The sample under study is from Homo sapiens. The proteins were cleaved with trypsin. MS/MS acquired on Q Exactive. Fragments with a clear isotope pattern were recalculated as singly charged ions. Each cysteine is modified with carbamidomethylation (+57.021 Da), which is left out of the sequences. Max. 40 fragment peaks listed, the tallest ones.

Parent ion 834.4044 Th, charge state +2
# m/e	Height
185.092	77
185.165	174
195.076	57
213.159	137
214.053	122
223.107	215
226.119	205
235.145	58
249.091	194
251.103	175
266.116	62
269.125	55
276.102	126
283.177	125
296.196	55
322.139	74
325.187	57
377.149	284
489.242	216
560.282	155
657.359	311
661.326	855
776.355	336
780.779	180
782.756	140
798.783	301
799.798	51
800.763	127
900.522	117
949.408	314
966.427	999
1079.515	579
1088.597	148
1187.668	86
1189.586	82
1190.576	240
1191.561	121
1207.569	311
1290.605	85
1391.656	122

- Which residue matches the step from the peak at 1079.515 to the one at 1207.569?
  The observed gap, 128.054, agrees with the residue mass of glutamine (Q), 128.059.

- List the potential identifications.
  LVTM(+15.99)QIW(+3.99)DTAGQER
Posterior probability: 90%

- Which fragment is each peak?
  489.242: y4, 560.282: y5, 661.326: y6, 776.355: y7, 966.427: y8, 1079.515: y9, 1207.569: y10, 213.159: b2, 949.408: y8-NH3, 1290.605: y11-CH4SO, 1391.656: y12-CH4SO, 296.196: b3-H2O, 185.165: a2, 249.091: TM(+15.99) internal, 276.102: M(+15.99)Q internal, 377.149: TM(+15.99)Q internal

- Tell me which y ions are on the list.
  y4, y5, y6, y7, y8, y9 and y10.

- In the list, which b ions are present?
  b2.

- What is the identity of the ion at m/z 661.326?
  The signal at m/z 661.326 corresponds to y6, namely the last 6 residues (TAGQER), charge 1+.

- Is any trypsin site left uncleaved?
  No missed sites.